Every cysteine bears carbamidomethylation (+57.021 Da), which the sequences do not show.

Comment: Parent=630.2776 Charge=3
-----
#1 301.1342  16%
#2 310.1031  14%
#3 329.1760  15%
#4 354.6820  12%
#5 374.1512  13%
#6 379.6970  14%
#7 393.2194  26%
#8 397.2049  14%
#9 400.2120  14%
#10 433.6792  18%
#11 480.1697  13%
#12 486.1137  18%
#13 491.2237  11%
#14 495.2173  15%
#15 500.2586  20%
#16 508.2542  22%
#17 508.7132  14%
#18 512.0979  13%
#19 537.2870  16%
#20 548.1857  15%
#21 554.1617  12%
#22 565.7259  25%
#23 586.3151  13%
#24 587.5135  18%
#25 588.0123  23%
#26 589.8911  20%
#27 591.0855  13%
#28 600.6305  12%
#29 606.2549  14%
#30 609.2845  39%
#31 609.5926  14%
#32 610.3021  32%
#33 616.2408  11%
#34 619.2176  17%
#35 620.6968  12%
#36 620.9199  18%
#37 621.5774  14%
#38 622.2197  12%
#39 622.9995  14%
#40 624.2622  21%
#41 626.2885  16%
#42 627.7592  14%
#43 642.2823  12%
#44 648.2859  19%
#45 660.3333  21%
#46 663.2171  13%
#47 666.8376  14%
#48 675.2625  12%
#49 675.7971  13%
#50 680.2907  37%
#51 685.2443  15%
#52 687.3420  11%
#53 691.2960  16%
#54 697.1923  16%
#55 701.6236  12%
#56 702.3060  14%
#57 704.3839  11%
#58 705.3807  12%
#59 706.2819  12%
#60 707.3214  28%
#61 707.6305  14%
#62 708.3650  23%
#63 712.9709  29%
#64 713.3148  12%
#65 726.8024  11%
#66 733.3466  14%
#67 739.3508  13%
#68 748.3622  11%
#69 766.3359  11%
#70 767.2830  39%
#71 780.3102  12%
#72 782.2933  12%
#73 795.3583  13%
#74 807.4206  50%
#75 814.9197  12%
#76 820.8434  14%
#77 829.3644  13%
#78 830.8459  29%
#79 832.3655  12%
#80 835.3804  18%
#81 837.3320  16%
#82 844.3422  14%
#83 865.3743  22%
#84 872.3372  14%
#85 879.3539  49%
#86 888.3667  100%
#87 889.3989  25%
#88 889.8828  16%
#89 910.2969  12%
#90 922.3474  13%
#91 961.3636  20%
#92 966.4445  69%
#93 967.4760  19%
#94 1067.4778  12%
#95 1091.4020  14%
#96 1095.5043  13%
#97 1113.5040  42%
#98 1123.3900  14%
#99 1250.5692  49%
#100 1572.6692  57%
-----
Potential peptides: {"IDSCYHFEEVTDAFR": "99%"}
Chemical formula: C83H117N21O28S | Theoretical neutral mass: 1887.8098 Da | Mass error: +0.6 ppm | Matched intensity: 29% | Cleavages seen: 10 of 14 | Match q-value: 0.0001 | Residues whose order the peaks leave open: S3-C4, A13-R15
Fragment assignments:
* 354.68 = y6 2+
* 393.22 = y3
* 491.22 = y4-NH3
* 508.25 = y4
* 548.19 = int(SCYH)
* 609.28 = y5
* 624.26 = p-H2O 3+
* 691.30 = b11 2+
* 707.32 = y11 2+
* 708.37 = y6
* 830.85 = y13 2+
* 879.35 = y14-H2O 2+
* 888.37 = y14 2+
* 966.44 = y8
* 1095.50 = y9-H2O
* 1113.50 = y9
* 1250.57 = y10

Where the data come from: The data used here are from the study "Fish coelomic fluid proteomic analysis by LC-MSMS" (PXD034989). Enzyme used for proteolysis: trypsin. Instrument used: timsTOF Pro.